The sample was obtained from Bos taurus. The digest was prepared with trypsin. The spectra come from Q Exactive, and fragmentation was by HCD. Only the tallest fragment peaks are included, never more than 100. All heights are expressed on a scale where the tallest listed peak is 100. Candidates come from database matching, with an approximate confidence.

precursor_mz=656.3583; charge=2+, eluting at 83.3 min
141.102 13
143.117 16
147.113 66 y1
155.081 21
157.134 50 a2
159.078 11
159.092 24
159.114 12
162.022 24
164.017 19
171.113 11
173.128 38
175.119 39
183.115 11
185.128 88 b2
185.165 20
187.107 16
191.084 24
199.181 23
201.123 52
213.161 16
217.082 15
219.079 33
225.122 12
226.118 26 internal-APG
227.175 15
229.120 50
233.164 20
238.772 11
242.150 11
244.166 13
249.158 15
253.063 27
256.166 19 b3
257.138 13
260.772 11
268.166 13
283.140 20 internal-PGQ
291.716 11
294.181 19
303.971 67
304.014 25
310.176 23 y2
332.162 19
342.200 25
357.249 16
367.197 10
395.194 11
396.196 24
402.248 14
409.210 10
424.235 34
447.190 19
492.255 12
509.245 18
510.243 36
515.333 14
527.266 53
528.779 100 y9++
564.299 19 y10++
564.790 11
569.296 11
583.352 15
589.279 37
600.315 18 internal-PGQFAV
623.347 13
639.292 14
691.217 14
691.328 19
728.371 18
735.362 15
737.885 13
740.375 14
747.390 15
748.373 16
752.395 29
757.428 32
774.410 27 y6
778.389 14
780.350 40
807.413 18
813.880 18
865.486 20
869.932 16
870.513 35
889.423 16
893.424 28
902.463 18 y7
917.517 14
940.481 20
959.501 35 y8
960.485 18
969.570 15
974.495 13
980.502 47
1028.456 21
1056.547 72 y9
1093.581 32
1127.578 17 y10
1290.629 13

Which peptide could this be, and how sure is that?
ALAPGQFAVFYK
Confidence: 99%

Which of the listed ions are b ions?
b2 and b3.

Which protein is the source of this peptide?
Pogo transposable element with ZNF domain (TRMU, A3KN16), residues 803 to 814.

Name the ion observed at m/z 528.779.
The ion at m/z 528.779 is y9++, corresponding to the last 9 residues (PGQFAVFYK), charge 2+.

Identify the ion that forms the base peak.
The peak at m/z 528.779 belongs to y9++, i.e. the last 9 residues (PGQFAVFYK), charge 2+.